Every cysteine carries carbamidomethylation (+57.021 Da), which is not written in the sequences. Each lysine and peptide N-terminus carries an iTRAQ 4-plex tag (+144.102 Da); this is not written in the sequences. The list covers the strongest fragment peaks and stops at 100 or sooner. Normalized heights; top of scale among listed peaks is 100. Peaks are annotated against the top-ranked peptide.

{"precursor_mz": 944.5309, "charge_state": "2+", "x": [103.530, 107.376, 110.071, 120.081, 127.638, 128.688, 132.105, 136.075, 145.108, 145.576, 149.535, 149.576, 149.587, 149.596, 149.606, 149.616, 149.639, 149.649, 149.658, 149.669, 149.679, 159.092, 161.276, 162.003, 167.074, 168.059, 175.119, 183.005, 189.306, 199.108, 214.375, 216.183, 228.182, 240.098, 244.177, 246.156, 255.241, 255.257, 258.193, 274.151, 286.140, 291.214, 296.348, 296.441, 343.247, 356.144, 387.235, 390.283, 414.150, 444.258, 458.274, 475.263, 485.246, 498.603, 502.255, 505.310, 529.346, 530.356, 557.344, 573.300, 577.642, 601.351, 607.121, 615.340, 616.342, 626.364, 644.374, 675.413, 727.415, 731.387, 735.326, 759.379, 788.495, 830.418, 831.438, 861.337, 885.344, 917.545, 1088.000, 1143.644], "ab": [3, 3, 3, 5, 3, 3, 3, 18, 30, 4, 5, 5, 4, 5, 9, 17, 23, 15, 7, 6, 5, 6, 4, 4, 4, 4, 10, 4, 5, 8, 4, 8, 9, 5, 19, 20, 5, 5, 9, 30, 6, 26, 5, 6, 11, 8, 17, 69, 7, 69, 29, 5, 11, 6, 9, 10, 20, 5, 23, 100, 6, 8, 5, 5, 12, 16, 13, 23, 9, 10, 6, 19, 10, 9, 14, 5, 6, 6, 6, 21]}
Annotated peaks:
  390.283 y2
  444.258 b3
  145.108 intact tag
  274.151 b1
  557.344 b4
  675.413 y5
  1143.644 y9
  529.346 a4
  246.156 a1
  387.235 b2
  626.364 b5-H2O
  644.374 b5
  505.310 y3
  788.495 y6
  727.415 b6-H2O
  356.144 internal-PEE
  286.140 internal-STP
  917.545 y7
First choice: ELGISTPEELGLDKV (0.99)
Molecular formula: C78[13C]6H142N18[15N]2O28; Share of listed intensity explained: 40%; Bond coverage: 11 of 14; From protein: Cytochrome c oxidase subunit 5A, mitochondrial (Cox5a, P12787); Position in protein: 132-146; Organism: Mus musculus; Precursor neutral mass: 1887.047 Da; Peptide ends: one end was not made by the enzyme; Residues the ladder does not order: P7-E8, G11-L12, K14-V15

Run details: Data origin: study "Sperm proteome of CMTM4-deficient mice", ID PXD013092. Sample organism: Mus musculus. The sample: material: sperm; itraq mix: Cmtm4 knockout and wild type. Digestion was done with trypsin. Measurements were performed with Q Exactive as the instrument.